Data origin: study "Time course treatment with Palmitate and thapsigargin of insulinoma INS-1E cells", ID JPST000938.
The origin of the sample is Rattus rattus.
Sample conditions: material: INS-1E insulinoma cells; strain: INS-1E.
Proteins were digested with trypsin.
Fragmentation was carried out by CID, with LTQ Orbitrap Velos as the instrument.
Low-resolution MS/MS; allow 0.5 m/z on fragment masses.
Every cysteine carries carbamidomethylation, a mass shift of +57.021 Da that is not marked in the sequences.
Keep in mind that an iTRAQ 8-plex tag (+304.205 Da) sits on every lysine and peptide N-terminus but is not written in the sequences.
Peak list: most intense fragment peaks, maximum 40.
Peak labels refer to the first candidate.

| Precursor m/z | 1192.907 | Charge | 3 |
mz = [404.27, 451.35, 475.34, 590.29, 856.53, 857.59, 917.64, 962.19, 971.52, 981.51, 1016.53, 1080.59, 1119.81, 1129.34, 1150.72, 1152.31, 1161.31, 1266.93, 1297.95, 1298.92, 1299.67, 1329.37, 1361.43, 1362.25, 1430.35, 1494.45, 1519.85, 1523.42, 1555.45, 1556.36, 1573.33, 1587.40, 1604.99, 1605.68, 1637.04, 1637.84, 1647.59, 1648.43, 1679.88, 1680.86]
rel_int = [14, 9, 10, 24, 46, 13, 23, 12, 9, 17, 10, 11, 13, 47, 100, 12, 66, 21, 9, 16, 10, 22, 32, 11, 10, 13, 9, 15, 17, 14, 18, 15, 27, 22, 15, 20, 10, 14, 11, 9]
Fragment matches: 404.27 = b1, 451.35 = y1, 475.34 = b2, 590.29 = b3, 856.53 = y5, 857.59 = y5 M+1, 962.19 = y14^2, 971.52 = y6, 981.51 = b6, 1080.59 = b7, 1298.92 = y20^2, 1361.43 = b21^2, 1494.45 = y23^2, 1587.40 = y25^2, 1637.84 = b12-NH3
Peptide matches:
* VADEM(ox)DVM(ox)LGQEVGYSIRFEDCSSAK	90%
Elemental formula: C137[13C]14H242N38[15N]2O53S3 | Monoisotopic mass: 3575.7043 Da | Stretches of unproven order: E4-D6, M8-E12, V13-E20, C22-A25